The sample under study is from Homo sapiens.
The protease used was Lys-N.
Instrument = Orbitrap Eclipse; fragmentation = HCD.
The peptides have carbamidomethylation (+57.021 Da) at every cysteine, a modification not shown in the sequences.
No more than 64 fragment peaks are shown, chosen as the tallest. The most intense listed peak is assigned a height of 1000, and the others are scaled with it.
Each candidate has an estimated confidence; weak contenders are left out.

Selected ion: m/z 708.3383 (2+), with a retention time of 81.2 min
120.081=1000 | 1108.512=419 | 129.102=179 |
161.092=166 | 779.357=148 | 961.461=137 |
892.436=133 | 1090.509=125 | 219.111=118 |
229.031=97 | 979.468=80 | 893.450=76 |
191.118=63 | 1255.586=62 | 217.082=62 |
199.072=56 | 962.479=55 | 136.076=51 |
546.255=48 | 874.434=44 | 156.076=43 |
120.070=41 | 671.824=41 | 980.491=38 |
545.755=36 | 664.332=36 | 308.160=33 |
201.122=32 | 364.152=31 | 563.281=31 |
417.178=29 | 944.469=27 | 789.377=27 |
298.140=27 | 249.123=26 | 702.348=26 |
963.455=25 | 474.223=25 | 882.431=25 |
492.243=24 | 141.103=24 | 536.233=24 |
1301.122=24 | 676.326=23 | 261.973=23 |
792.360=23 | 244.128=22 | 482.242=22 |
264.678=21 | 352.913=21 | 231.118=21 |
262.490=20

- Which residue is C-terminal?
  Alanine, symbol A.

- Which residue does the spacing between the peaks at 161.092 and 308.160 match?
  Observed difference: 147.068. Matching residue: phenylalanine (F). Residue mass: 147.068.

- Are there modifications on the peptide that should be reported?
  No, nothing to report.

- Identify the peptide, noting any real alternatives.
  {"KDFTATDLSEFAA": "99%"}

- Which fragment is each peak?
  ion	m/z
imm(F)	120.081
b10+	1108.512
y2+	161.092
b7+	779.357
b9-H2O+	961.461
b8+	892.436
b10-H2O+	1090.509
int FA	219.111
b9+	979.468
int FA-CO	191.118
b11+	1255.586
int TD	217.082
int TD-H2O	199.072
b5-NH3+	546.255
b8-H2O+	874.434
b10-H2O++	545.755
b6+	664.332
y3+	308.160
int LS	201.122
int DFT	364.152
b5+	563.281
int FT	249.123
b4+	492.243
b2+	244.128

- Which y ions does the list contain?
  y2 and y3.

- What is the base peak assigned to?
  That's imm(F) at m/z 120.081, in other words the immonium ion of phenylalanine.